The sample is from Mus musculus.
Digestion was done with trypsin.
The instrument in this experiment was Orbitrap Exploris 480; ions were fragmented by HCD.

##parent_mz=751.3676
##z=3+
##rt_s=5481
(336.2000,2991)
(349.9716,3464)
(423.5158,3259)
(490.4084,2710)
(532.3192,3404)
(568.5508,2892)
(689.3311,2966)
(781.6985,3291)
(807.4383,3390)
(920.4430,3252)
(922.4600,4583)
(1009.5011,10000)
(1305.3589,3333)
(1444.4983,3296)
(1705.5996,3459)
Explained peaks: 532.3192 y4+; 689.3311 b6+; 807.4383 y7+; 922.4600 y8+; 1009.5011 y9+
ID: ISM[Oxidation]INNPSQEISDSSTPIFR
Match confidence: highly likely
Calculated mass: 2251.0791 Da
Precursor mass error: +0.8 ppm
Intensity explained: 43%
Bond coverage: 5 of 19
Protein's organism: Mus musculus
Order not fixed by the main ion series: I1-N6, P7-I11, S14-T16, P17-R20